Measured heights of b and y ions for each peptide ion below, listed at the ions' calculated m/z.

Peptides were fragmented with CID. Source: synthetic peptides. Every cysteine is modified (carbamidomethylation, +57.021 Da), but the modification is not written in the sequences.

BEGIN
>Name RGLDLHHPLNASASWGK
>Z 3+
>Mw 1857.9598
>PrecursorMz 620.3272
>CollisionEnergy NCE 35
m/z        Rel. Int.  annotation
--------------------------------
204.13     28         y2
214.13     8          b2
278.17     7          b5^2+
327.21     14         b3
346.70     36         b6^2+
390.21     54         y3
415.23     683        b7^2+
442.24     665        b4
463.75     36         b8^2+
467.24     6          y9^2+
477.25     36         y4
515.77     552        y10^2+
520.29     142        b9^2+
548.28     35         y5
555.32     98         b5
577.31     82         b10^2+
584.30     249        y11^2+
612.83     96         b11^2+
635.31     64         y6
652.83     28         y12^2+
656.35     26         b12^2+
691.87     49         b13^2+
692.38     999        b6
706.35     54         y7
709.37     639        y13^2+
735.38     81         b14^2+
820.39     288        y8
823.43     18         y15^2+
828.42     21         b15^2+
829.44     468        b7
851.94     15         y16^2+
856.93     61         b16^2+
926.50     3          b8
933.48     81         y9
1030.53    973        y10
1039.58    7          b9
1153.62    2          b10
1167.59    49         y11
1382.73    1          b13
1469.76    1          b14
END

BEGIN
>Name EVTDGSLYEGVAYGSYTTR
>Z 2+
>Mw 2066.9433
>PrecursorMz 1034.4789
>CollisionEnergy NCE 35
m/z        Rel. Int.  annotation
--------------------------------
330.17     1          b3
377.21     40         y3
445.19     5          b4
502.21     8          b5
540.28     94         y4
589.25     17         b6
602.29     2          y11^2+
627.31     114        y5
684.33     752        y6
702.33     59         b7
740.36     3          y13^2+
783.88     1          y14^2+
812.39     7          y15^2+
847.39     731        y7
865.39     125        b8
869.90     20         y16^2+
918.43     999        y8
920.42     185        y17^2+
969.96     9          y18^2+
994.44     202        b9
1017.50    106        y9
1051.46    33         b10
1074.52    546        y10
1150.53    351        b11
1203.56    617        y11
1221.56    254        b12
1366.63    593        y12
1384.63    307        b13
1441.65    72         b14
1479.71    124        y13
1528.68    59         b15
1566.74    40         y14
1623.76    85         y15
1691.74    26         b16
1738.79    30         y16
1792.79    29         b17
1839.84    6          y17
1893.84    15         b18
END

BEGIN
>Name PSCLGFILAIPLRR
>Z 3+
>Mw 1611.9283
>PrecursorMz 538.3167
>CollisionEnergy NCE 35
m/z        Rel. Int.  annotation
--------------------------------
166.11     4          y2^2+
175.12     41         y1
185.09     46         b2
271.18     34         y4^2+
331.22     14         y2
345.12     45         b3
363.24     30         y6^2+
419.78     35         y7^2+
444.30     57         y3
458.21     172        b4
476.33     33         y8^2+
515.23     70         b5
541.36     7          y4
549.86     54         y9^2+
578.37     432        y10^2+
634.91     384        y11^2+
654.44     20         y5
662.30     27         b6
714.93     999        y12^2+
719.92     48         b13^2+
725.48     17         y6
758.45     694        y13^2+
775.38     31         b7
838.56     11         y7
888.46     21         b8
951.65     1          y8
959.50     34         b9
1072.59    8          b10
1169.64    1          b11
1268.82    1          y11
END